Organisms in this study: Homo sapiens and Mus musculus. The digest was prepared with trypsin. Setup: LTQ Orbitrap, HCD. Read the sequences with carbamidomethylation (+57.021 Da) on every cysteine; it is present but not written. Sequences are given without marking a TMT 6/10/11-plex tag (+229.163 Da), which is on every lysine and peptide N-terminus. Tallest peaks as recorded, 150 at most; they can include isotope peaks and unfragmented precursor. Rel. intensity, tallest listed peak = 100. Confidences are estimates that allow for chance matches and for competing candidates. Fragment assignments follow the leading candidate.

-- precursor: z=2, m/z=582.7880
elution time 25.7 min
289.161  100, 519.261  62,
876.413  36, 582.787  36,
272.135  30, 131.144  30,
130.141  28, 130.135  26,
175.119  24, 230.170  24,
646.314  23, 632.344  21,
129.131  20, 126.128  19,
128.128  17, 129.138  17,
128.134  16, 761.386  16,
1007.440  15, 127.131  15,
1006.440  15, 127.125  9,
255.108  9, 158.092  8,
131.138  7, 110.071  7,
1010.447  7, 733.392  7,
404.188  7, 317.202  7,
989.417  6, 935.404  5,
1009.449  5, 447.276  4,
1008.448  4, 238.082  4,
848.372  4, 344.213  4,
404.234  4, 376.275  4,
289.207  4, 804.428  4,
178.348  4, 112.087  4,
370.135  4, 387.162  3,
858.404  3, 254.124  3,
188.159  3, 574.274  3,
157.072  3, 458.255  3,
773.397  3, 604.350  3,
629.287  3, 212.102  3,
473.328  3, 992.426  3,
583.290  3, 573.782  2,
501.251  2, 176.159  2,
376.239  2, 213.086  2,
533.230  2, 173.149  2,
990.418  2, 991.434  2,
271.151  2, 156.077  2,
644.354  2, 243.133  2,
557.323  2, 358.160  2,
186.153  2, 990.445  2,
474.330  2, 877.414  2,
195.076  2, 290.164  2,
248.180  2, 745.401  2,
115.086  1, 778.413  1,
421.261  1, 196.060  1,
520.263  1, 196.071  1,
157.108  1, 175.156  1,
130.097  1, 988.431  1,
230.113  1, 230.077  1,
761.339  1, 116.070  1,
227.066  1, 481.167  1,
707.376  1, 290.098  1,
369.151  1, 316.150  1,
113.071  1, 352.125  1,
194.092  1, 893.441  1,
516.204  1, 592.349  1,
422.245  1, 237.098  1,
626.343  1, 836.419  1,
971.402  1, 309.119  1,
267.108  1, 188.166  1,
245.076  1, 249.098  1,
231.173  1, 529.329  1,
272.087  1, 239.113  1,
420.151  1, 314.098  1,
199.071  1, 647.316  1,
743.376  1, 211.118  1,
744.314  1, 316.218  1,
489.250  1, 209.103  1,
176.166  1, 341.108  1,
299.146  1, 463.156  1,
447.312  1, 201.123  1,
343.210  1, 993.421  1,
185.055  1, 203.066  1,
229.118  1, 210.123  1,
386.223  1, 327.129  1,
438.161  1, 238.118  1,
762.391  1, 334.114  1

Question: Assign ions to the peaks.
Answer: 175.12: y1, 289.16: y2, 404.19: y3, 533.23: y4, 646.31: y5, 761.34: y6, 848.37: y7, 317.20: b1, 404.23: b2, 519.26: b3, 632.34: b4, 761.39: b5, 876.41: b6, 157.11: y1-H2O, 158.09: y1-NH3, 271.15: y2-H2O, 272.14: y2-NH3, 387.16: y3-NH3, 516.20: y4-NH3, 629.29: y5-NH3, 744.31: y6-NH3, 386.22: b2-H2O, 501.25: b3-H2O, 743.38: b5-H2O, 858.40: b6-H2O, 289.21: a1, 376.24: a2, 604.35: a4, 733.39: a5, 573.78: prec-H2O 2+, 574.27: prec-NH3 2+, 582.79: prec 2+, 185.06: int. SD-H2O, 201.12: int. DL-CO, 203.07: int. SD, 227.07: int. ED-H2O, 229.12: int. DL, 230.08: int. DN, 243.13: int. LE, 245.08: int. ED, 316.15: int. SDL, 358.16: int. DLE, 112.09: R-NH3 immonium, 230.17: tag ion, 126.13: reporter ion, 127.13: reporter ion, 127.13: reporter ion, 128.13: reporter ion, 128.13: reporter ion, 129.13: reporter ion, 129.14: reporter ion, 130.14: reporter ion, 130.14: reporter ion, 131.14: reporter ion, 131.14: reporter ion, 231.17: tag ion 13C, 290.16: y2 13C, 520.26: b3 13C, 583.29: prec 2+ 13C, 647.32: y5 13C, 762.39: b5 13C, 877.41: b6 13C

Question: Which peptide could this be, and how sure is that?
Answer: SSDLEDNR 0.99

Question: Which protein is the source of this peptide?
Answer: Signal-induced proliferation-associated 1-like protein 1 (SIPA1L1, O43166, Homo sapiens), residues 310 to 317; number of other genes with the same peptide: 1.

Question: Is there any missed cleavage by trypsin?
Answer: None present.

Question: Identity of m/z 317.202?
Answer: Ion b1 is the peak at m/z 317.202: the first residue (S), charge 1+.

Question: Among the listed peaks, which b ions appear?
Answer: b1, b2, b3, b4, b5 and b6.